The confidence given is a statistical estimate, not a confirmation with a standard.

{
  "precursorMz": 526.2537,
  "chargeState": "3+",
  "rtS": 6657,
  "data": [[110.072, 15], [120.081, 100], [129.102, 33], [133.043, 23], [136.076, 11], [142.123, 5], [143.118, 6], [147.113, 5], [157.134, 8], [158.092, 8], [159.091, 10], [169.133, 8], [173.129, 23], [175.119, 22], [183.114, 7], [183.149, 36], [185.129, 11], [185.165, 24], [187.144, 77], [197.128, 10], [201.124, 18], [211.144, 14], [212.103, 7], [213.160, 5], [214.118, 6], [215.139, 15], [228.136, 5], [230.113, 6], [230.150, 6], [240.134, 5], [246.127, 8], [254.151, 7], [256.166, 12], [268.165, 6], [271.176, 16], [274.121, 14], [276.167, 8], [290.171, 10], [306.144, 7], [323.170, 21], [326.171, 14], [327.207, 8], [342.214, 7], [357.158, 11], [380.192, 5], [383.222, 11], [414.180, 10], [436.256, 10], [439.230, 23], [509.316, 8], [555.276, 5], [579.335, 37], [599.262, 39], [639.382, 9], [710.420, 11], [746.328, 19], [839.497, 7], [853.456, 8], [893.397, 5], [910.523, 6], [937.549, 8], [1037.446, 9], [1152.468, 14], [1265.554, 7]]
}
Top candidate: TIPLDGSFFC(+57.02)YTR (0.99)
Modified residues: carbamidomethylation on C10 | Chemical formula: C72H105N17O21S | Mass error: +0.1 ppm | Intensity explained: 44% | Bonds covered: 10 of 12 | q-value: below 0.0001 | Protein match: Aldehyde dehydrogenase domain-containing protein (NEMVEDRAFT_v1g179476, A7RLS5) | Position in protein: 166-178
Fragment ions:
120.081	immonium F
133.043	immonium C(cam)
136.076	immonium Y
158.092	y1-NH3+
175.119	y1+
187.144	a2+
197.128	b2-H2O+
215.139	b2+
276.167	y2+
326.171	int(PLD)
439.230	y3+
599.262	y4+
746.328	y5+
893.397	y6+
1037.446	y8+
1152.468	y9+
1265.554	y10+

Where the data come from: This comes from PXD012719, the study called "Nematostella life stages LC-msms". The specimen is from Nematostella vectensis. Protein digestion was performed with trypsin. Acquisition: HCD on Q Exactive.